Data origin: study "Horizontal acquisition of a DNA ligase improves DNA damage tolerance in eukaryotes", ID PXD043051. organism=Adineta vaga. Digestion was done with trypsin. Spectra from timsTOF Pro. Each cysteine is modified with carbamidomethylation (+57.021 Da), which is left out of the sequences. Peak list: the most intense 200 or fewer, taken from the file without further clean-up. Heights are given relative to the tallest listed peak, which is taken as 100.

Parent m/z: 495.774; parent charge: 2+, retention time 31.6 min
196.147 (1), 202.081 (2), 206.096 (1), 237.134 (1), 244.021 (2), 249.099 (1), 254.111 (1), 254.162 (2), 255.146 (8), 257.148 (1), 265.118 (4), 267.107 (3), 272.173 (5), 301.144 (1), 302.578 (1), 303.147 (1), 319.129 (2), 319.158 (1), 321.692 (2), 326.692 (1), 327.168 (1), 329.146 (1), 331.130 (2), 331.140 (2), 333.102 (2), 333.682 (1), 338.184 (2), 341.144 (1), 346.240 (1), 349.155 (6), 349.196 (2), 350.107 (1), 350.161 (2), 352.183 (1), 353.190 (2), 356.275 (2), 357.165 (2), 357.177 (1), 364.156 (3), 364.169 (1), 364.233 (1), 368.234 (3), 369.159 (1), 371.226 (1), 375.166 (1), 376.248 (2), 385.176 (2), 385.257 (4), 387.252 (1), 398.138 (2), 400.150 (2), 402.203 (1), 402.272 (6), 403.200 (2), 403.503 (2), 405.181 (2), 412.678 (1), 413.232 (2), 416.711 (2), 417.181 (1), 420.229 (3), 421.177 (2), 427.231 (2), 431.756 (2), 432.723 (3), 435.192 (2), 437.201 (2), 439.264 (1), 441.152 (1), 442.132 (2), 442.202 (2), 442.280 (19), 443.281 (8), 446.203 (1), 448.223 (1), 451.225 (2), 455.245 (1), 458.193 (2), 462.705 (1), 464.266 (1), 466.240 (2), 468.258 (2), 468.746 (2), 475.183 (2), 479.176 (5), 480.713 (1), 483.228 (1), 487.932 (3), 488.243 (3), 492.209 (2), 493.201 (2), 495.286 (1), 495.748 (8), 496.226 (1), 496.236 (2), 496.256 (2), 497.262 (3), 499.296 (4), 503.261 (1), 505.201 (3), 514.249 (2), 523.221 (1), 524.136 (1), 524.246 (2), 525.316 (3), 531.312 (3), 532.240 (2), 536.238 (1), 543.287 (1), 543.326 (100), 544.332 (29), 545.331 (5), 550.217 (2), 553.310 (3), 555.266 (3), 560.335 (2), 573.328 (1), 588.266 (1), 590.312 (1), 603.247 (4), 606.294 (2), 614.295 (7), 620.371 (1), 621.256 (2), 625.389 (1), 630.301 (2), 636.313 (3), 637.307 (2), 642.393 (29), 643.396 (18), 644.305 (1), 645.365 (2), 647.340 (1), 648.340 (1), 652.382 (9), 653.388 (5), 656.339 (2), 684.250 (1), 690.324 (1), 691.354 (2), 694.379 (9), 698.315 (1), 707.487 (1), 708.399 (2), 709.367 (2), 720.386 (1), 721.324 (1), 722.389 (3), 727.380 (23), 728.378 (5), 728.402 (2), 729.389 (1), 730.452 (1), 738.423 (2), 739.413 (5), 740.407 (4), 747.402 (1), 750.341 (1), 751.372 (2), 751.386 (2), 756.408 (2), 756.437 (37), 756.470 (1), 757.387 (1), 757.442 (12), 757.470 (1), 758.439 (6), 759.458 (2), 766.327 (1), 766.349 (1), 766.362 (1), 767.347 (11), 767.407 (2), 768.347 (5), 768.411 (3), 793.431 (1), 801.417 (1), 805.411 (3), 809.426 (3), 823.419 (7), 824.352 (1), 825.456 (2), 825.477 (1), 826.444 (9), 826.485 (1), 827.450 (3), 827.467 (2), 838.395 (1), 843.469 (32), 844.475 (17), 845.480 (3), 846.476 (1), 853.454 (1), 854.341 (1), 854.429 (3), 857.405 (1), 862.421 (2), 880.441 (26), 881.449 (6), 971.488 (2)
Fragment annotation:
272.173,y2 +PR
385.257,y3 +I
442.280,y4 +G
543.326,y5 +T
642.393,y6 +V
756.437,y7 +N
843.469,y8 +S
349.155,b3 +FSN
448.223,b4 +V
606.294,b6 +TG
254.162,y2-H2O
255.146,y2-NH3
368.234,y3-NH3
525.316,y5-H2O
738.423,y7-H2O
739.413,y7-NH3
825.456,y8-H2O
826.444,y8-NH3
413.232,y8-H2O^2
331.140,b3-H2O
532.240,b5-NH3
420.229,a4
202.081,internal SN
350.161,b3 13C
443.281,y4 13C
544.332,y5 13C
545.331,y5 13C2
643.396,y6 13C
757.442,y7 13C
758.439,y7 13C2
827.450,y8-NH3 13C
844.475,y8 13C
845.480,y8 13C2
Putative peptide: FSNVTGIPR, probability 99%
Mods: none
Elemental formula: C44H71N13O13
Matched intensity: 49%
Backbone bonds with an ion: 7 of 8
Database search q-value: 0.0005
Measured neutral mass: 989.533 Da
Residues the ladder does not order: P8-R9